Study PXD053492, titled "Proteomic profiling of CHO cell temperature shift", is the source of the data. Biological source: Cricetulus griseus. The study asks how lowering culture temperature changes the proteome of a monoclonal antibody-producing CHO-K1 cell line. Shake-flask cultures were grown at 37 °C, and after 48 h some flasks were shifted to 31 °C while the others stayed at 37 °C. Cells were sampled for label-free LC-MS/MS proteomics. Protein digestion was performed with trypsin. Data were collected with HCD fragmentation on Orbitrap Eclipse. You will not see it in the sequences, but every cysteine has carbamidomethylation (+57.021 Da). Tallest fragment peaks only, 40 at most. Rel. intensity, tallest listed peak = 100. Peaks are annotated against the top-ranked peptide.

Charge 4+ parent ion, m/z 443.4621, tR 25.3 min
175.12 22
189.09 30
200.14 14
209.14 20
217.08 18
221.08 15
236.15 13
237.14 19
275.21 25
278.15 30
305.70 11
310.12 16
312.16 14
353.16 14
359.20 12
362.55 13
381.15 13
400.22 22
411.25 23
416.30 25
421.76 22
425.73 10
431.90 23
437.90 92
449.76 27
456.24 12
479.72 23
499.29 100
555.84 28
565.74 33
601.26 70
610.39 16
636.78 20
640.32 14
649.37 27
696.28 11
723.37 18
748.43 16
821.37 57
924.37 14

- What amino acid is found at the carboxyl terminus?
  K = lysine.

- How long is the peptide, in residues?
  It has 17 residues.

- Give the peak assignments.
  200.14 b2
278.15 y2
310.12 internal GDH
381.15 internal AGDH
400.22 b4
479.72 y8++
499.29 b5
565.74 y10++
601.26 y11++
636.78 y12++
821.37 y7

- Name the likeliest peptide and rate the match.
  AKAEVAAGDHPTDTEMK 0.99

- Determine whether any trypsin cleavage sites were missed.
  Missed cleavage count: 1; located after K2.

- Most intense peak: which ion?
  At m/z 499.29 the ion is b5, which denotes the first 5 residues (AKAEV), charge 1+.

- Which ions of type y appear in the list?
  y2, y7, y8, y10, y11 and y12.

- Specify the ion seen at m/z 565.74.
  m/z 565.74 is identified as y10++, representing the last 10 residues (GDHPTDTEMK), charge 2+.